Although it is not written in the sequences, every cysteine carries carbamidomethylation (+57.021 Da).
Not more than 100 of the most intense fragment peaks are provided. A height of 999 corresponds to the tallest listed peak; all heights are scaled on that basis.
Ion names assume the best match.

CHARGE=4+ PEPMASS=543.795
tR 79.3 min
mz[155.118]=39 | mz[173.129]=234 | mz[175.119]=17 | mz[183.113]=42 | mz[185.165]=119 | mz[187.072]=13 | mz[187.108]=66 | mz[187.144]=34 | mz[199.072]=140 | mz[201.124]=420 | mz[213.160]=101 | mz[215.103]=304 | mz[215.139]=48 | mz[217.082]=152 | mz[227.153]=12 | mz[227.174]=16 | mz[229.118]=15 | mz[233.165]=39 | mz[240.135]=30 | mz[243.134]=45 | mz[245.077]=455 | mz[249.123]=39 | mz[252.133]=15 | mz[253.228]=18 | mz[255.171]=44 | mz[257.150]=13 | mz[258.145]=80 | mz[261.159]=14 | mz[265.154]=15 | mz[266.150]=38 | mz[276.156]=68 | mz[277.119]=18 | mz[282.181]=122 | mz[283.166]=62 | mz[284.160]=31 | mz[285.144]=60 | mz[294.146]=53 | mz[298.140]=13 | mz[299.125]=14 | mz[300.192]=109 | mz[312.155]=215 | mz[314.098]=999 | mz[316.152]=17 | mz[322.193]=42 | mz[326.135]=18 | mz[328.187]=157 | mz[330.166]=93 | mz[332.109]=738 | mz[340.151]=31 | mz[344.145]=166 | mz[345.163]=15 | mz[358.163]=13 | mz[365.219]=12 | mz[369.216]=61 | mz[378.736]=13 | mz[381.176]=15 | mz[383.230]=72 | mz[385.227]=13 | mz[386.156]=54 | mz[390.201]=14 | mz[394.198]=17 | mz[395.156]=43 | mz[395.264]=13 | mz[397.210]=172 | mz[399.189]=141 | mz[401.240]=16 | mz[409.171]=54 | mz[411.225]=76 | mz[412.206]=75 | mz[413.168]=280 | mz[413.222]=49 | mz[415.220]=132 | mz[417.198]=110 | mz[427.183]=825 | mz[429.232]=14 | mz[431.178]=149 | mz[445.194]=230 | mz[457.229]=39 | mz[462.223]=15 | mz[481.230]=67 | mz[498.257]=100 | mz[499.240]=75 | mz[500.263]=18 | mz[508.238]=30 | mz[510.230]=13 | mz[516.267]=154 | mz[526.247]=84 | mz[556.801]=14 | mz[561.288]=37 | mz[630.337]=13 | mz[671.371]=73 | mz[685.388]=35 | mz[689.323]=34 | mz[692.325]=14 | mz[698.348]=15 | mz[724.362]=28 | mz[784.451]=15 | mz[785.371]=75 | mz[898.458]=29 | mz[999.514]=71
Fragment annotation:
* 276.156 = y2
* 462.223 = y4
* 561.288 = y5
* 698.348 = y6
* 785.371 = y7
* 898.458 = y8
* 999.514 = y9
* 500.263 = y9(2+)
* 556.801 = y10(2+)
* 630.337 = y11(2+)
* 671.371 = b6
* 784.451 = b7
* 258.145 = y2-18
* 445.194 = y4-17
* 685.388 = b12-18(2+)
Best candidate: KKADEVLEFLTISHVADEK (good)
Modified residues: none
Molecular formula: C97H158N24O32
Source protein: Amino acid/amide ABC transporter ATP-binding protein 1, HAAT family (Pden_3931, A1B903)
Position in protein: 137-155
Organism: Paracoccus denitrificans
Order taken from the database: K1-V6, A16-D17, E18-K19

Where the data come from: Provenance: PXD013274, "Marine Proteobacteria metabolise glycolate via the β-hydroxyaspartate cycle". Species sampled: Paracoccus denitrificans PD1222. Sample details: strain: PD1222; material: cells; time: mid-exponential phase; extract: SDS lysate, tryptic peptides (SP3). Proteins were subjected to digestion with trypsin. Analysis was carried out on Q Exactive.